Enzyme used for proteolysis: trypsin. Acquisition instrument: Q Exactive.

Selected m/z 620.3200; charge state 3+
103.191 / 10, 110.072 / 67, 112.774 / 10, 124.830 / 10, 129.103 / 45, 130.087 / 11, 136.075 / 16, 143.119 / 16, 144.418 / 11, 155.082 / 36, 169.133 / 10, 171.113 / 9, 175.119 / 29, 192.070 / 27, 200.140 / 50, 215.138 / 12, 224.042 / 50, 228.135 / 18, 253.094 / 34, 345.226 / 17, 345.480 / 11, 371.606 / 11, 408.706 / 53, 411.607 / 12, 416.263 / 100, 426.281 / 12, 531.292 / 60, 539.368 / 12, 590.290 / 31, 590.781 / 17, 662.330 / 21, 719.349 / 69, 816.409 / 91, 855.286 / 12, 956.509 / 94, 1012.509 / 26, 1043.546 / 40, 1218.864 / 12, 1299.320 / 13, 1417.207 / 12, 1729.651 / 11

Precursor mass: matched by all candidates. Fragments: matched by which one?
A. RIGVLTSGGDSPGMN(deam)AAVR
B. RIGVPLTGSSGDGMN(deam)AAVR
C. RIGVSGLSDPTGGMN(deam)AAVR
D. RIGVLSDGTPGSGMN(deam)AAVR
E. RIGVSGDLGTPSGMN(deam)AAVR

Option A.

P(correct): 0.99
Ions assigned: 416.26 (y4) | 956.51 (b10) | 816.41 (y8) | 719.35 (y7) | 531.29 (y5) | 408.71 (y8++) | 1043.55 (b11) | 155.08 (PG internal) | 175.12 (y1) | 662.33 (y6) | 345.23 (y3) | 143.12 (IG-CO internal) | 215.14 (LT internal) | 539.37 (b5) | 426.28 (b4) | 171.11 (IG internal)